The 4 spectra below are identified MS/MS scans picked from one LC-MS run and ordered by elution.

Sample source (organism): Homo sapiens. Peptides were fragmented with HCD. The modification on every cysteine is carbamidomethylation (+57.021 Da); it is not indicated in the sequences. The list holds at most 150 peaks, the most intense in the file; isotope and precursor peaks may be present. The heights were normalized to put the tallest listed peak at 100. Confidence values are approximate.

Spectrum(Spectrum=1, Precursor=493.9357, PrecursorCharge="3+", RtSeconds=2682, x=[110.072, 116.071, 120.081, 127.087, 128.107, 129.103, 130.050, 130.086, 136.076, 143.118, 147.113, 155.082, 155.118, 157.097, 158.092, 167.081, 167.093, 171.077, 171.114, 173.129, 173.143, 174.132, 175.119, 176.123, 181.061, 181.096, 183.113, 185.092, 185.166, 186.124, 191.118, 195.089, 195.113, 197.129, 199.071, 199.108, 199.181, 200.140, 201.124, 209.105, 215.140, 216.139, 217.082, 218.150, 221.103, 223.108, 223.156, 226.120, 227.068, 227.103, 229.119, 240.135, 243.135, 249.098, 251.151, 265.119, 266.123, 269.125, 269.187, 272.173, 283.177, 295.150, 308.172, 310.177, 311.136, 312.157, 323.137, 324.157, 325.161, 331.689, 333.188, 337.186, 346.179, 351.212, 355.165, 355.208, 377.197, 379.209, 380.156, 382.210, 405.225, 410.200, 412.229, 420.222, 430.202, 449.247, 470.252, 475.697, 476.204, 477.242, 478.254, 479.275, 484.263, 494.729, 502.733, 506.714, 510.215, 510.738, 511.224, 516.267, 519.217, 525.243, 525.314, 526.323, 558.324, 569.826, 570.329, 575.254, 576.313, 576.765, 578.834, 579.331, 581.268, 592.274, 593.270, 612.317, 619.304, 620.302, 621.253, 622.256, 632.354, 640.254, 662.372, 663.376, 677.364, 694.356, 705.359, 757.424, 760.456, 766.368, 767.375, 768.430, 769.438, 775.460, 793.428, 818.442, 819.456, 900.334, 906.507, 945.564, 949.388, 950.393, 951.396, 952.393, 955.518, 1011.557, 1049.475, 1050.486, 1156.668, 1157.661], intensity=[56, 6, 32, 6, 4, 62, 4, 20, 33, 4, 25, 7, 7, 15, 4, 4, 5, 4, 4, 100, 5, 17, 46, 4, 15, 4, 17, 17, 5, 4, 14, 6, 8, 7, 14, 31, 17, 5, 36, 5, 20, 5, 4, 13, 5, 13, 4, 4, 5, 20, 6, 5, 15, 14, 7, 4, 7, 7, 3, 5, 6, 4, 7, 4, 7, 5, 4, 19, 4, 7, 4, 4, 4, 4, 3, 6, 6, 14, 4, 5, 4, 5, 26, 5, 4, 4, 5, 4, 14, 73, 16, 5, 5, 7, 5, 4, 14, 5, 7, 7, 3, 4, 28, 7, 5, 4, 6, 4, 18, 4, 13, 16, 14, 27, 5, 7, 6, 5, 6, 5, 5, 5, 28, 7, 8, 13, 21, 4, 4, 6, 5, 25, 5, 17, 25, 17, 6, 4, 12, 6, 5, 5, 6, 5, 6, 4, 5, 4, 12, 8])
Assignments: 147.113 -> y1 +K; 218.150 -> y2 +A; 355.208 -> y3 +H; 412.229 -> y4 +G; 525.314 -> y5 +I; 662.372 -> y6 +H; 331.689 -> y6^2; 775.460 -> y7 +L; 945.564 -> y9 +GI; 1156.668 -> y11 +PN; 578.834 -> y11^2; 195.113 -> b2 +PP; 324.157 -> b3 +E; 592.274 -> b6 +PNG; 705.359 -> b7 +I; 818.442 -> b8 +L; 478.254 -> b9^2 +H; 129.103 -> y1-H2O; 130.086 -> y1-NH3; 200.140 -> y2-H2O; 201.124 -> y2-NH3; 570.329 -> y11-NH3^2; 575.254 -> b6-NH3; 677.364 -> a7; 266.123 -> int. GHA; 269.125 -> int. PNG; 308.172 -> int. HIG; 379.209 -> int. IGHA; 382.210 -> int. PNGI; 632.354 -> int. PNGILH; 110.072 -> immonium H; 325.161 -> b3+i; 579.331 -> y11^2+i; 663.376 -> y6+i; 1157.661 -> y11+i
Top candidate: PPEPNGILHIGHAK, highly likely
Calculated mass: 1478.7994 Da; Share of listed intensity explained: 34%; Neutral mass: 1478.785 Da

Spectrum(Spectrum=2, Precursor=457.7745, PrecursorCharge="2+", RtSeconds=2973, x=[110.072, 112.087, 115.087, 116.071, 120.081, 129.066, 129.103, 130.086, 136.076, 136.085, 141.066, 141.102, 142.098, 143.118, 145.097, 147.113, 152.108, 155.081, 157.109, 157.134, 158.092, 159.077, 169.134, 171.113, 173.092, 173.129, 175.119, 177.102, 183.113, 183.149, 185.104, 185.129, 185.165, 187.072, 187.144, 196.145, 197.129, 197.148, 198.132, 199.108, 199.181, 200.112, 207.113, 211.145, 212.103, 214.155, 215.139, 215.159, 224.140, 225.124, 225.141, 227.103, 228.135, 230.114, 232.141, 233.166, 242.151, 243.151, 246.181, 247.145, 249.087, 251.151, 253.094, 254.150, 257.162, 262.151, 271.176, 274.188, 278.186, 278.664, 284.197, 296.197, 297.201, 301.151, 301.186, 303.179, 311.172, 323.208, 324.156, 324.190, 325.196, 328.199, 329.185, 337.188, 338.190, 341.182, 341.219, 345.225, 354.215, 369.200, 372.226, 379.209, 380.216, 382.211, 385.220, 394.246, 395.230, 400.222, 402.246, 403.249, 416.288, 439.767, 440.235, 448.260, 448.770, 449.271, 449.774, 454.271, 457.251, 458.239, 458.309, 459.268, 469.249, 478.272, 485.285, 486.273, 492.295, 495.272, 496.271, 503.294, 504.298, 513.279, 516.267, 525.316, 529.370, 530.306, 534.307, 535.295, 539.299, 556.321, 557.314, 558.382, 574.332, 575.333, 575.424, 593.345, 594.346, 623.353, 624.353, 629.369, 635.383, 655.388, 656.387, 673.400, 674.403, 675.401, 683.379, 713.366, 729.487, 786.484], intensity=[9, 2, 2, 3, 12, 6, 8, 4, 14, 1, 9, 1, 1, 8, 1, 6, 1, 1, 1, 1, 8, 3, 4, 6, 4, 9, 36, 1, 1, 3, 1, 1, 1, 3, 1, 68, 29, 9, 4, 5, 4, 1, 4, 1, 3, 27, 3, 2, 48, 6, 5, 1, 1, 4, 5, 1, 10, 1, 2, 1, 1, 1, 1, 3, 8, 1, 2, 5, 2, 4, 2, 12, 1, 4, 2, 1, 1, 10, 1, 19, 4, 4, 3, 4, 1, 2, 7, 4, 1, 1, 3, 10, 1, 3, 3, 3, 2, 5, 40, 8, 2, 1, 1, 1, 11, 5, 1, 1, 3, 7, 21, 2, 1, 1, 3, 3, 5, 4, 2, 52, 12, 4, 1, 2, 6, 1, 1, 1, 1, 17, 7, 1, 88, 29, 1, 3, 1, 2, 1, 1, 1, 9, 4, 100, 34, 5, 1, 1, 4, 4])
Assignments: 175.119 -> y1 +R; 274.188 -> y2 +V; 345.225 -> y3 +A; 402.246 -> y4 +G; 503.294 -> y5 +T; 574.332 -> y6 +A; 673.400 -> y7 +V; 786.484 -> y8 +L; 242.151 -> b2 +QL; 341.219 -> b3 +V; 157.109 -> y1-H2O; 158.092 -> y1-NH3; 257.162 -> y2-NH3; 328.199 -> y3-NH3; 385.220 -> y4-NH3; 485.285 -> y5-H2O; 556.321 -> y6-H2O; 278.664 -> y6-H2O^2; 655.388 -> y7-H2O; 224.140 -> b2-H2O; 225.124 -> b2-NH3; 323.208 -> b3-H2O; 324.190 -> b3-NH3; 394.246 -> b4-H2O; 395.230 -> b4-NH3; 623.353 -> b7-H2O; 214.155 -> a2; 448.770 -> precursor-H2O^2; 129.066 -> int. GA; 141.066 -> int. TG-H2O; 143.118 -> int. VA-CO; 145.097 -> int. AT-CO; 155.081 -> int. AT-H2O; 159.077 -> int. TG; 171.113 -> int. VA; 173.092 -> int. AT; 212.103 -> int. ATG-H2O; 228.135 -> int. GAV; 230.114 -> int. ATG; 284.197 -> int. LVA; 301.151 -> int. ATGA; 329.185 -> int. VATG; 112.087 -> immonium R-NH3; 215.159 -> a2+i; 225.141 -> b2-H2O+i; 243.151 -> b2+i; 325.196 -> b3-NH3+i; 403.249 -> y4+i; 449.271 -> precursor-H2O^2+i; 449.774 -> precursor-H2O^2+2i; 504.298 -> y5+i; 575.333 -> y6+i; 624.353 -> b7-H2O+i; 656.387 -> y7-H2O+i; 674.403 -> y7+i; 675.401 -> y7+2i
Top candidate: QLVATGAVR, almost certain
Calculated mass: 913.5345 Da; Share of listed intensity explained: 65%; Neutral mass: 913.534 Da

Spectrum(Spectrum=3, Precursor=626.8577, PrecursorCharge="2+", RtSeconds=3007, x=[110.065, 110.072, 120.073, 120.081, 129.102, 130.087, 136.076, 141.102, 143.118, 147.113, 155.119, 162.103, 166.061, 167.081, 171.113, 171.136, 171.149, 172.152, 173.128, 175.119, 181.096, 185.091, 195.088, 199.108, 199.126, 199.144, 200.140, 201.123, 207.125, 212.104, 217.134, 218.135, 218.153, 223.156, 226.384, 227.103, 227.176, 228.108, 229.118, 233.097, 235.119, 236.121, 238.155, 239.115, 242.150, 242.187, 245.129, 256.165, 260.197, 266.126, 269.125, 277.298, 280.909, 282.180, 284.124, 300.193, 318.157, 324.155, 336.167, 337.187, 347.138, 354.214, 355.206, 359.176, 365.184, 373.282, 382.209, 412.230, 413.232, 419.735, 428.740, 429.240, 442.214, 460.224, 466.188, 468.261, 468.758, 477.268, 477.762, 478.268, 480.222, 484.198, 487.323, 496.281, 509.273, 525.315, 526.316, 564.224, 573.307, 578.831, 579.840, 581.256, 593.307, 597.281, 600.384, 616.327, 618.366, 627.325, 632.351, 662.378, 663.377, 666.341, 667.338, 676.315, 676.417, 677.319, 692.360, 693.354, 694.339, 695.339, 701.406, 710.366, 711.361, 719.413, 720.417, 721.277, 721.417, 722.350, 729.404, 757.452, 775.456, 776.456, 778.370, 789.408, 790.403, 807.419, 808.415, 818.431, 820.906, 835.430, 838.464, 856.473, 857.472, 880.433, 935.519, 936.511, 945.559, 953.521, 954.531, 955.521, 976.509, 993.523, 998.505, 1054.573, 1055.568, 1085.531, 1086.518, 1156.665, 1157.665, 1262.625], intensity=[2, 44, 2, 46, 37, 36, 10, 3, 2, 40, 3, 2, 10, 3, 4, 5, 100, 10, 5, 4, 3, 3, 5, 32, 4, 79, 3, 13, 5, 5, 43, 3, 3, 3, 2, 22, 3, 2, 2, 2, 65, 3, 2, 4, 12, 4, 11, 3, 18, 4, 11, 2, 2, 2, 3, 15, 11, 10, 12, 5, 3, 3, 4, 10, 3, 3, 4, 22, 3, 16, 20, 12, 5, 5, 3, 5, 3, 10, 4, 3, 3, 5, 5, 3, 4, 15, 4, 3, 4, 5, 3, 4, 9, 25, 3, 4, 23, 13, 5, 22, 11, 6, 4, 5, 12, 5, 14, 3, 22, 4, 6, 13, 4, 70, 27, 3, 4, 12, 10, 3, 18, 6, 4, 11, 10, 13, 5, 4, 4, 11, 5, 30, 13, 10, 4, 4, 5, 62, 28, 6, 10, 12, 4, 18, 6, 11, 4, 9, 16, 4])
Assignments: 147.113 -> y1 +K; 260.197 -> y2 +L; 373.282 -> y3 +L; 487.323 -> y4 +N; 618.366 -> y5 +M; 719.413 -> y6 +T; 856.473 -> y7 +H; 428.740 -> y7^2; 953.521 -> y8 +P; 477.268 -> y8^2; 1054.573 -> y9 +T; 199.144 -> b2 +VV; 300.193 -> b3 +T; 880.433 -> b8; 993.523 -> b9 +L; 129.102 -> y1-H2O; 130.087 -> y1-NH3; 242.187 -> y2-H2O; 701.406 -> y6-H2O; 838.464 -> y7-H2O; 419.735 -> y7-H2O^2; 935.519 -> y8-H2O; 468.261 -> y8-H2O^2; 282.180 -> b3-H2O; 171.149 -> a2; 171.113 -> int. TP-CO; 173.128 -> int. VT-CO; 181.096 -> int. TP-H2O; 199.108 -> int. TP; 201.123 -> int. VT; 207.125 -> int. PH-CO; 227.176 -> int. LL; 233.097 -> int. TM; 235.119 -> int. PH; 239.115 -> int. HT; 318.157 -> int. TPH-H2O; 336.167 -> int. TPH; 347.138 -> int. TMN; 359.176 -> int. MNL; 460.224 -> int. TMNL; 484.198 -> int. HTMN; 694.339 -> int. PHTMNL; 110.072 -> immonium H; 172.152 -> a2+i; 236.121 -> int. PH+i; 429.240 -> y7^2+i; 695.339 -> int. PHTMNL+i; 720.417 -> y6+i; 721.417 -> y6+2i; 857.472 -> y7+i; 954.531 -> y8+i; 1055.568 -> y9+i
Top candidate: VVTPHTMNLLK, almost certain
Calculated mass: 1251.7009 Da; Share of listed intensity explained: 58%; Neutral mass: 1251.701 Da

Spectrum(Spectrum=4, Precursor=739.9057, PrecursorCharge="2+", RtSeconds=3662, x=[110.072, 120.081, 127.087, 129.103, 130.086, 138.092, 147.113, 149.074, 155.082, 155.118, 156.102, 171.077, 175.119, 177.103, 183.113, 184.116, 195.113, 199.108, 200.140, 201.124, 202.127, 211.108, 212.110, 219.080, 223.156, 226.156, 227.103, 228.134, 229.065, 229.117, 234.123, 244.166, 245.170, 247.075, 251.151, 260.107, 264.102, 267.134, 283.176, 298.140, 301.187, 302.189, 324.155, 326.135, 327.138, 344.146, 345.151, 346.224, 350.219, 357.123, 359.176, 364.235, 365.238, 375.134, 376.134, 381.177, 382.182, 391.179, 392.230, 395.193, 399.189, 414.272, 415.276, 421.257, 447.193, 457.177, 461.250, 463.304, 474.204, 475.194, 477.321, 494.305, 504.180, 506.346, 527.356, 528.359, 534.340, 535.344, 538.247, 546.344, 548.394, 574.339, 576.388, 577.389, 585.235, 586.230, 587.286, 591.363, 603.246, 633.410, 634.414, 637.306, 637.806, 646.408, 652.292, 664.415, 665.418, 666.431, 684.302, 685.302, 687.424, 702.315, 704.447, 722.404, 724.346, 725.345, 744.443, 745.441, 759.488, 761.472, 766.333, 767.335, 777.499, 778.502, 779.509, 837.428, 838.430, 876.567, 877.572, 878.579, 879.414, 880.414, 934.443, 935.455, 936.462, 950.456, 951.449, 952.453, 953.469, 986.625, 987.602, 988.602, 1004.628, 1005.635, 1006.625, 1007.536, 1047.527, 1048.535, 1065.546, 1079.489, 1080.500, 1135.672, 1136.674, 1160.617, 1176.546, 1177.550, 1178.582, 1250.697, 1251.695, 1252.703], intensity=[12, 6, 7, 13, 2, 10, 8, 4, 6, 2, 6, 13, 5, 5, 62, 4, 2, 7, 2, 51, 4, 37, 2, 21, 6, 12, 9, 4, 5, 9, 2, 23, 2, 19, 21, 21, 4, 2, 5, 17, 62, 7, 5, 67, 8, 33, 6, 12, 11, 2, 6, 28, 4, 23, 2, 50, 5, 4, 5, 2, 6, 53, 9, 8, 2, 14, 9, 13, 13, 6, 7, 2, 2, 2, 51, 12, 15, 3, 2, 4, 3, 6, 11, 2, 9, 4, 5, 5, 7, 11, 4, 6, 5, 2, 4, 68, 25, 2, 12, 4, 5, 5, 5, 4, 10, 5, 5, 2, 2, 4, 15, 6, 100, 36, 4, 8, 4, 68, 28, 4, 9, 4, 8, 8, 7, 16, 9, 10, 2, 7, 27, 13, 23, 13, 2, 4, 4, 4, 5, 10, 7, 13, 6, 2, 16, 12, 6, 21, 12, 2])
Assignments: 147.113 -> y1 +K; 244.166 -> y2 +P; 301.187 -> y3 +G; 414.272 -> y4 +L; 527.356 -> y5 +L; 664.415 -> y6 +H; 777.499 -> y7 +L; 876.567 -> y8 +V; 1004.628 -> y9 +Q; 1135.672 -> y10 +M; 1250.697 -> y11 +D; 229.117 -> b2 +EV; 344.146 -> b3 +D; 603.246 -> b5 +MQ; 702.315 -> b6 +V; 952.453 -> b8 +LH; 1065.546 -> b9 +L; 129.103 -> y1-H2O; 130.086 -> y1-NH3; 226.156 -> y2-H2O; 283.176 -> y3-H2O; 987.602 -> y9-NH3; 494.305 -> y9-NH3^2; 211.108 -> b2-H2O; 326.135 -> b3-H2O; 457.177 -> b4-H2O; 585.235 -> b5-H2O; 684.302 -> b6-H2O; 934.443 -> b8-H2O; 1047.527 -> b9-H2O; 1160.617 -> b10-H2O; 201.124 -> a2; 127.087 -> int. GP-CO; 155.082 -> int. GP; 200.140 -> int. QV-CO; 219.080 -> int. DM-CO; 223.156 -> int. LH-CO; 228.134 -> int. QV; 247.075 -> int. DM; 251.151 -> int. LH; 260.107 -> int. MQ; 350.219 -> int. VLH; 359.176 -> int. MQV; 364.235 -> int. LHL; 375.134 -> int. DMQ; 421.257 -> int. HLLG; 463.304 -> int. VLHL; 474.204 -> int. VDMQ; 477.321 -> int. LHLL; 110.072 -> immonium H; 202.127 -> a2+i; 212.110 -> b2-H2O+i; 245.170 -> y2+i; 302.189 -> y3+i; 327.138 -> b3-H2O+i; 345.151 -> b3+i; 365.238 -> int. LHL+i; 376.134 -> int. DMQ+i; 415.276 -> y4+i; 528.359 -> y5+i; 665.418 -> y6+i; 685.302 -> b6-H2O+i; 778.502 -> y7+i; 779.509 -> y7+2i; 877.572 -> y8+i; 878.579 -> y8+2i; 988.602 -> y9-NH3+i; 1005.635 -> y9+i; 1048.535 -> b9-H2O+i; 1136.674 -> y10+i; 1251.695 -> y11+i; 1252.703 -> y11+2i
Top candidate: EVDMQVLHLLGPK, almost certain
Calculated mass: 1477.7963 Da; Share of listed intensity explained: 69%; Neutral mass: 1477.797 Da